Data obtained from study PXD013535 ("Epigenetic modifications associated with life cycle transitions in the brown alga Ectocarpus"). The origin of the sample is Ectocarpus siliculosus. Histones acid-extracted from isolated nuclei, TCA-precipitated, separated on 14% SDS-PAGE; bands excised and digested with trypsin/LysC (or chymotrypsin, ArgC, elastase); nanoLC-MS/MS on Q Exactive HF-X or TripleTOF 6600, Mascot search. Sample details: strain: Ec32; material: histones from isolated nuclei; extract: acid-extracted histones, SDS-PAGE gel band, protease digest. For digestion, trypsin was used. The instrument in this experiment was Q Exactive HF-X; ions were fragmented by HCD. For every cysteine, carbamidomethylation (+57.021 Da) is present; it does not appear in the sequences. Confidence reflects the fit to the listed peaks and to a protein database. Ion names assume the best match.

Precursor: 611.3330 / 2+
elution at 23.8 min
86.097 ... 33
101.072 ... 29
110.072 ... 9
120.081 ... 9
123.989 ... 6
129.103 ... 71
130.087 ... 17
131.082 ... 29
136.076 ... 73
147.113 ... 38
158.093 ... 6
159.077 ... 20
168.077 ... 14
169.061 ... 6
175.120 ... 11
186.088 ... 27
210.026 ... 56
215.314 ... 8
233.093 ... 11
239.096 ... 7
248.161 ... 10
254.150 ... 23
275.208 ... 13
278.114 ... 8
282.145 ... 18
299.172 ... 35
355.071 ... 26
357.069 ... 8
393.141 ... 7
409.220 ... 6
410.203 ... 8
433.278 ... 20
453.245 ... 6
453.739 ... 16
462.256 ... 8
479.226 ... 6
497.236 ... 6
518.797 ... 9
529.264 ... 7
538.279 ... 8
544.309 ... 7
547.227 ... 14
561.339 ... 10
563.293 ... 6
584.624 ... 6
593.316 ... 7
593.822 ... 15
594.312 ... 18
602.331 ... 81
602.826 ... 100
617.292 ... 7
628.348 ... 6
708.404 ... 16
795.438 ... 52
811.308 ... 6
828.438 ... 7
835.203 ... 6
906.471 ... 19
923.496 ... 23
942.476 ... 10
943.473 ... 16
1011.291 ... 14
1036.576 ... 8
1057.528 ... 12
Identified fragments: 602.83: parent-NH3++; 602.33: parent-H2O++; 129.10: y1-H2O; 795.44: y7; 147.11: y1; 299.17: b3; 86.10: Imm-L/I; 131.08: internal-GT-CO; 101.07: a1; 186.09: b2; 923.50: y8; 159.08: internal-GT; 433.28: y4; 906.47: y8-NH3; 282.15: b3-NH3; 130.09: y1-NH3; 708.40: y6; 453.74: y8-NH3++; 168.08: b2-H2O; 275.21: y2; 561.34: y5; 518.80: y9++; 120.08: Imm-F; 410.20: b4-NH3; 462.26: y8++; 538.28: b10++; 1036.58: y9; 544.31: y5-NH3; 453.25: y8-H2O++; 497.24: b5-NH3; 409.22: b4-H2O; 169.06: b2-NH3; 158.09: a2
Sequences that fit:
1. QGIQSFQGTKK, probability 0.99
Modifications: none
Formula: C53H88N16O17
Precursor error: +0.1 ppm
Explained intensity: 64%
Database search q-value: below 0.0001
From protein: Protein for assembly of pre-ribosomal particles containing 18S rRNA (Esi_0145_0036, D8LF99)
Residues: 504-514
Taxon: Ectocarpus siliculosus